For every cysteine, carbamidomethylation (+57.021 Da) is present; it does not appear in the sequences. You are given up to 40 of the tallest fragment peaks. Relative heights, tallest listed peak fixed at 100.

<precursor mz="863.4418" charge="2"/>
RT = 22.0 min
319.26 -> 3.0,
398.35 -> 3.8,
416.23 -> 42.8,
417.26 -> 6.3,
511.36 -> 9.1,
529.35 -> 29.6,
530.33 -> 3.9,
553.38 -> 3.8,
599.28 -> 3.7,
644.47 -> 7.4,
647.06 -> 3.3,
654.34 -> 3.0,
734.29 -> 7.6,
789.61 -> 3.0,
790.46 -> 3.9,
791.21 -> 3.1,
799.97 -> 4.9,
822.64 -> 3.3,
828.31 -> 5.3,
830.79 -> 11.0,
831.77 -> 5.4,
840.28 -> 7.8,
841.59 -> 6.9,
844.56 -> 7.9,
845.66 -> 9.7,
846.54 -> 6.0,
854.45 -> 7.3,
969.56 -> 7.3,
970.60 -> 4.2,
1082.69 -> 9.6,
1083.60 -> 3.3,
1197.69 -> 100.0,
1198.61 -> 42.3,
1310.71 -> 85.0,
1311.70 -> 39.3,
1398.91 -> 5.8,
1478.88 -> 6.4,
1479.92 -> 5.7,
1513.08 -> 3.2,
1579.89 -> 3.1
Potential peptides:
  GRNPQTGEEIDIPATK (0.99)
Mods: none
Elemental formula: C72H120N22O27
Theoretical neutral mass: 1724.8693 Da
Explained intensity: 82%
Cleavages seen: 10 of 15
Protein's organism: Bacillus subtilis
Fragment matches: 1197.69 (b11) | 1310.71 (b12) | 416.23 (y4) | 1198.61 (b11 isotope) | 1311.70 (b12 isotope) | 529.35 (y5) | 1082.69 (b10) | 511.36 (y5-H2O) | 644.47 (y6) | 854.45 (precursor-H2O^2+) | 969.56 (b9) | 1478.88 (b14) | 417.26 (y4 isotope) | 1398.91 (y13) | 1479.92 (b14 isotope) | 970.60 (b9 isotope) | 530.33 (y5 isotope) | 553.38 (b5) | 398.35 (y4-H2O) | 1083.60 (b10 isotope) | 822.64 (b8-H2O) | 1579.89 (b15) | 319.26 (y3) | 654.34 (b6)

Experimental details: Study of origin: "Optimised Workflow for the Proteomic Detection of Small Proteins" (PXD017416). The sample was obtained from Bacillus subtilis subsp. subtilis str. 168. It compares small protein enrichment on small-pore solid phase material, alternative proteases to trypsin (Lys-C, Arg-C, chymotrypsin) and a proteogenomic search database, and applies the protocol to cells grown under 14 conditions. Sample details: strain: 168 trp+; material: cells (intracellular proteins); extract: Lys-C digest; method: LTQ Orbitrap Elite, CID. Protein cleavage by trypsin. Fragmentation method: CID. The fragment scans are low resolution (about ±0.5 m/z).